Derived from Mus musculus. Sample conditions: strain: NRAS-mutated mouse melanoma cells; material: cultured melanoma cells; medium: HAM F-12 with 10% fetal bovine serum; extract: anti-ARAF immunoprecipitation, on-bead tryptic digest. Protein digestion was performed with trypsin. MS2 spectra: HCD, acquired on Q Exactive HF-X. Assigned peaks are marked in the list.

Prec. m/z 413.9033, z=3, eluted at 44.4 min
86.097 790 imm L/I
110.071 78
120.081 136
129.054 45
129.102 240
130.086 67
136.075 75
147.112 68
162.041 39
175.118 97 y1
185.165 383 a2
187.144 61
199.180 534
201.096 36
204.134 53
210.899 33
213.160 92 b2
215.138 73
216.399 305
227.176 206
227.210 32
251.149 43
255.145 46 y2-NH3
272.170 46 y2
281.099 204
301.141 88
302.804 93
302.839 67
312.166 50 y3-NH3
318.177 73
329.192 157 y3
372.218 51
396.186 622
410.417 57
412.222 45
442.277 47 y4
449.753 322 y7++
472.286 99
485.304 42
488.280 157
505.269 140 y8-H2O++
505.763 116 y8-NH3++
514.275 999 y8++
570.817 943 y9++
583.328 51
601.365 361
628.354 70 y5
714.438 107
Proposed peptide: VLENRWLGPR
Conf.: 0.99
Competing matches: none in contention
Mods: none
Chemical formula: C56H90N18O14
Calculated monoisotopic mass: 1238.6884 Da
Share of listed intensity explained: 50%
Source protein: E3 ubiquitin-protein ligase MYCBP2 (Mycbp2, Q7TPH6)
Residues: 4529-4538
Observed mass: 1238.688 Da